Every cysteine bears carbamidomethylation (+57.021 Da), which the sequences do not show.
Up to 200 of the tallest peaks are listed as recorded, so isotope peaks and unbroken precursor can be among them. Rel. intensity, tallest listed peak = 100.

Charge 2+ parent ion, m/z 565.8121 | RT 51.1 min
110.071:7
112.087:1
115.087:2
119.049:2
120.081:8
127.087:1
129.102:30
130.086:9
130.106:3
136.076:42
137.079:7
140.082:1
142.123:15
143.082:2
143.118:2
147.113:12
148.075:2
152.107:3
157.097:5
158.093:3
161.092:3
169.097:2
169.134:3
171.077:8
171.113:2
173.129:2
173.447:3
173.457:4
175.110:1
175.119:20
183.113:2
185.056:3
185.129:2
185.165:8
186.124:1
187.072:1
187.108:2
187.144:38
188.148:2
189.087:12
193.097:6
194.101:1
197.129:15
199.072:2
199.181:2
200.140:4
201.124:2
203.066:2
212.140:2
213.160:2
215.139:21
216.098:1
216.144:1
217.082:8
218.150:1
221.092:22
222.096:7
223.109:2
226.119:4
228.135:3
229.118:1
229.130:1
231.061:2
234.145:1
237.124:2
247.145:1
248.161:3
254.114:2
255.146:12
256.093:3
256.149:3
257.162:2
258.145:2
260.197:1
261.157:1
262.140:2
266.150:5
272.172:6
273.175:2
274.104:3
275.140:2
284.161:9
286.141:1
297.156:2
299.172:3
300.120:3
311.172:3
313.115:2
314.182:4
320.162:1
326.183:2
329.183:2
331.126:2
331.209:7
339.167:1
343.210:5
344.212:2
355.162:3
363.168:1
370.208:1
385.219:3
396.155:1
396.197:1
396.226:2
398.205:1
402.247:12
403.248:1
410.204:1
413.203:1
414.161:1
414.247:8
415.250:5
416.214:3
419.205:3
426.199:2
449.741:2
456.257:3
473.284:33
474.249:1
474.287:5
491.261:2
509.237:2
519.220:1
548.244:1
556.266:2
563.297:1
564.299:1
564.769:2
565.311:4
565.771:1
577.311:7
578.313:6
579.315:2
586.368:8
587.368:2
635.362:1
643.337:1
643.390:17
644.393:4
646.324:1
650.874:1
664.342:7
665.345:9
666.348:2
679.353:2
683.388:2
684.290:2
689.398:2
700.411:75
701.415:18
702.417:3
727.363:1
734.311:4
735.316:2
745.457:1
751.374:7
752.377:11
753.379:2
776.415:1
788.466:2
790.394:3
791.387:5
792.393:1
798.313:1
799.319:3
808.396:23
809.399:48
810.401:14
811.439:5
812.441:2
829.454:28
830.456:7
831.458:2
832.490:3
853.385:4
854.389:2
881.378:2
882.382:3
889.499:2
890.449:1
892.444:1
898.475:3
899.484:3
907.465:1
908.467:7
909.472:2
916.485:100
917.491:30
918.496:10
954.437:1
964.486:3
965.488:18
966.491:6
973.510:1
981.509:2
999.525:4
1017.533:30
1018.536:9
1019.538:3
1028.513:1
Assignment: ITSEGGIAAGVR
Probability correct: 0.99
Modified residues: none
Precursor error: +0.5 ppm
Matched intensity: 53%
Organism: Fusobacterium nucleatum
Order not shown by the fragments: G10-V11
Peaks accounted for:
- imm R-NH3, 112.09
- int(AA-CO), 115.09
- int(GV-CO), 129.10
- int(GV-CO) 13C, 130.11
- int(AA), 143.08
- int(GI-CO), 143.12
- int(GV), 157.10
- y(1)-NH3+, 158.09
- int(TS-CO), 161.09
- int(TS-H2O), 171.08
- int(GI), 171.11
- y(1)+, 175.12
- int(IA), 185.13
- int(EG), 187.07
- a(2)+, 187.14
- a(2)+ 13C, 188.15
- int(TS), 189.09
- b(2)-H2O+, 197.13
- int(SE-H2O), 199.07
- b(2)+, 215.14
- b(2)+ 13C, 216.14
- int(SE), 217.08
- int(GGI), 228.14
- int(SEG-H2O), 256.09
- y(2)-NH3+, 257.16
- int(SEG), 274.10
- b(3)-H2O+, 284.16
- int(GGIA), 299.17
- y(3)-NH3+, 314.18
- int(SEGG), 331.13
- y(3)+, 331.21
- y(4)-NH3+, 385.22
- y(4)+, 402.25
- y(4)+ 13C, 403.25
- b(4)-H2O+, 413.20
- y(10)-H2O++, 449.74
- y(5)-NH3+, 456.26
- y(5)+, 473.28
- y(5)+ 13C, 474.29
- y(6)+, 586.37
- y(6)+ 13C, 587.37
- y(7)+, 643.39
- y(7)+ 13C, 644.39
- y(8)-NH3+, 683.39
- y(8)+, 700.41
- y(8)+ 13C, 701.42
- y(8)+ 13C2, 702.42
- y(9)-H2O+, 811.44
- y(9)-H2O+ 13C, 812.44
- y(9)+, 829.45
- y(9)+ 13C, 830.46
- y(9)+ 13C2, 831.46
- y(10)-H2O+, 898.48
- y(10)-H2O+ 13C, 899.48
- y(10)+, 916.49
- y(10)+ 13C, 917.49
- y(10)+ 13C2, 918.50
- y(11)-H2O+, 999.53
- y(11)+, 1017.53
- y(11)+ 13C, 1018.54
- y(11)+ 13C2, 1019.54
Likely also present: YGVGSSYAAPR [z=2] - b(2)+ 221.09, y(2)+ 272.17, b(3)+ 320.16, y(3)+ 343.21, y(4)+ 414.25, y(5)+ 577.31, y(6)+ 664.34, y(7)+ 751.37, y(8)+ 808.40, y(9)+ 907.47, y(10)+ 964.49

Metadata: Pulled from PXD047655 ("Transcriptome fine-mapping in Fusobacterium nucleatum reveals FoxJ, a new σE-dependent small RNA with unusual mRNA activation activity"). Species: Fusobacterium nucleatum subsp. nucleatum ATCC 23726. The study maps transcript 5' and 3' ends in Fusobacterium nucleatum and characterises FoxJ, a sigma E-dependent small RNA. Proteomics compared cells overexpressing FoxJ from a plasmid with empty-plasmid controls, by analysis of an excised SDS gel band and by label-free total proteome analysis. Enzymatic digestion was performed using trypsin. For these measurements the instrument was Orbitrap Fusion and fragmentation was done by HCD.